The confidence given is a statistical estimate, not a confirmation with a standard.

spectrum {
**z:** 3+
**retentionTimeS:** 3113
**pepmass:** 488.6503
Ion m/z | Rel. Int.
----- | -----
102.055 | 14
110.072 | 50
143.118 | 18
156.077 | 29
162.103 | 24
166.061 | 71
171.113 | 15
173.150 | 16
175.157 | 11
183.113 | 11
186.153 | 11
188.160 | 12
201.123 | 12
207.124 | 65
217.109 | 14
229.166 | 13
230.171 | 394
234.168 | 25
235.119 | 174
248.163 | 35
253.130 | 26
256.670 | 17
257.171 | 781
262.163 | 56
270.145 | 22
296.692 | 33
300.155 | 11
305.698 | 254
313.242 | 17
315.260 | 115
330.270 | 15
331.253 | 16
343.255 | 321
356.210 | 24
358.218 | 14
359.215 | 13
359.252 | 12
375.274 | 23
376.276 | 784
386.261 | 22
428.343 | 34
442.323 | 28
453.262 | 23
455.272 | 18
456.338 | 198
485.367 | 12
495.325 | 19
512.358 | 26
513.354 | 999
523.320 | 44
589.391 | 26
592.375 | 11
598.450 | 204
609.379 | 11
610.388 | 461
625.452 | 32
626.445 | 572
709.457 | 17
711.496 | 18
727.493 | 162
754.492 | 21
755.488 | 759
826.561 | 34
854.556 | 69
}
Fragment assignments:
| m/z | ion |
|---|---|
| 376.276 | y1 +K[TMT6plex] |
| 257.171 | y2^2+ +H |
| 610.388 | y3 +P |
| 305.698 | y3^2+ |
| 709.457 | y4 +V |
| 343.255 | b1 +[TMT6plex]-L |
| 456.338 | b2 +I |
| 626.445 | b4 +GI |
| 755.488 | b5 +E |
| 854.556 | b6 +V |
| 359.252 | y1-17 |
| 495.325 | y2-18 |
| 592.375 | y3-18 |
| 315.260 | a1 |
| 428.343 | a2 |
| 485.367 | a3 |
| 598.450 | a4 |
| 727.493 | a5 |
| 826.561 | a6 |
| 143.118 | int. IG-28 |
| 171.113 | int. IG |
| 207.124 | int. PH-28 |
| 235.119 | int. PH |
| 300.155 | int. GIE |
| 102.055 | imm. E |
| 110.072 | imm. H |
| 230.171 | whole tag |
Proposed sequence: [TMT6plex]-LIGIEVPHK[TMT6plex] (prob. 0.99)
Calculated mass: 1462.9277 Da; Mass error: +0.9 ppm; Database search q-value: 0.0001; From protein: Sarcalumenin (Srl, Q7TQ48); Position in protein: 172-180; Taxon: Mus musculus; Measured neutral mass: 1462.929 Da; Order not fixed by the main ion series: G3-I4

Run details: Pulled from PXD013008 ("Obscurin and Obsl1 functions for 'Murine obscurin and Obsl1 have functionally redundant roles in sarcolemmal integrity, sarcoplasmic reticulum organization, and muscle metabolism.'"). Biological source: Mus musculus. The sample: run type: fraction series; material: soleus muscle. Protein cleavage by trypsin. Recorded with HCD fragmentation (instrument: LTQ Orbitrap Elite).